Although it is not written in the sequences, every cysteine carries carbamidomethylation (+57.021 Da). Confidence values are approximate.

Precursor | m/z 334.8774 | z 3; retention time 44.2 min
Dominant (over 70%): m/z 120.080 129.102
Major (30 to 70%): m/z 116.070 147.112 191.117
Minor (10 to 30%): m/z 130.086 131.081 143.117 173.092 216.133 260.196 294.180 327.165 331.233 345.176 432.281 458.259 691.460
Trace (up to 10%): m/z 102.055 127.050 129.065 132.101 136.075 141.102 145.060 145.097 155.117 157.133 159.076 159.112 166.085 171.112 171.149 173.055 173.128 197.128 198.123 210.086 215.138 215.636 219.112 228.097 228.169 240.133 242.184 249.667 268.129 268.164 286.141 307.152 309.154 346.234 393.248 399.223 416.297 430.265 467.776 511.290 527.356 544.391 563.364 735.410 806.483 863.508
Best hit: SKEILTALK (confident)
Elemental formula: C45H83N11O14; Mass error: -1.7 ppm; Share of listed intensity explained: 38%; Protein match: Translation initiation factor IF-2 (infB, P17889); Protein positions: 17-25; Species: Bacillus subtilis; Neutral mass: 1001.610 Da; Specificity: one end was not made by the enzyme; Stretches of unproven order: S1-K2
Identified fragments:
129.102	y1-H2O
147.112	y1
432.281	y4
260.196	y2
130.086	y1-NH3
458.259	b4
345.176	b3
173.092	b3++
216.133	b2
331.233	y3
327.165	b3-H2O
527.356	y5-H2O
430.265	a4
242.184	y2-H2O
198.123	b2-H2O
102.055	immonium E

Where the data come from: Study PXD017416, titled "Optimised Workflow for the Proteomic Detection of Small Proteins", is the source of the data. The biological material was derived from Bacillus subtilis subsp. subtilis str. 168. Recorded for this sample: strain: 168 trp+; material: cells (intracellular proteins); extract: Lys-C digest; method: Q Exactive, HCD. Fragmentation used: HCD.